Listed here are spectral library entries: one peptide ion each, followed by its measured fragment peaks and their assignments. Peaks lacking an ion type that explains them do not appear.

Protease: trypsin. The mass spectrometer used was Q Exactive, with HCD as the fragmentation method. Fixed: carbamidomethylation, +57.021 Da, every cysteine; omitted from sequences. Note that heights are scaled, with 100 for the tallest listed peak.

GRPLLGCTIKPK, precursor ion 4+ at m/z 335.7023
129.102/64 [y1-H2O]
130.087/10 [y1-NH3]
133.043/7 [imm. C(cam)]
147.113/21 [y1]
197.103/56 [b2-NH3]
214.130/35 [b2]
226.154/12 [y2-H2O]
244.165/55 [y2]
269.178/7 [b5^2]
284.694/8 [y5-H2O^2]
311.181/14 [b3]
319.106/12 [internal GCT]
372.260/17 [y3]
373.714/22 [y6^2]
396.271/45 [a4]
402.226/47 [y7^2]
424.266/100 [b4]
458.768/15 [y8^2]
485.344/21 [y4]
586.391/47 [y5]
803.444/16 [y7]
Confidence: firm, 99%

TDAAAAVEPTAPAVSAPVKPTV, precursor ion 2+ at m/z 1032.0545
214.118/5 [internal AAA]
217.081/4 [b2]
258.108/4 [internal DAA]
285.155/6 [internal AAAA]
288.118/12 [b3]
313.187/3 [internal AAAV]
316.186/7 [y3]
325.223/10 [internal PVK]
329.145/6 [internal DAAA]
341.145/5 [b4-H2O]
359.155/12 [b4]
371.191/2 [internal AAVE]
402.199/4 [a5]
412.181/12 [b5-H2O]
430.192/20 [b5]
444.281/5 [y4]
473.235/4 [a6]
483.219/19 [b6-H2O]
501.229/39 [b6]
572.303/4 [a7]
582.286/9 [b7-H2O]
600.297/25 [b7]
640.402/22 [y6]
667.886/5 [y14^2]
711.329/6 [b8-H2O]
711.441/4 [y7]
729.339/18 [b8]
798.471/8 [y8]
980.468/3 [b11-H2O]
998.477/4 [b11]
1065.628/24 [y11]
1136.668/5 [y12]
1237.717/3 [y13]
1316.758/2 [y14-H2O]
1334.766/100 [y14]
1445.798/8 [y15-H2O]
1463.808/47 [y15]
1562.876/24 [y16]
1633.915/13 [y17]
1704.958/4 [y18]
Confidence: firm, 99%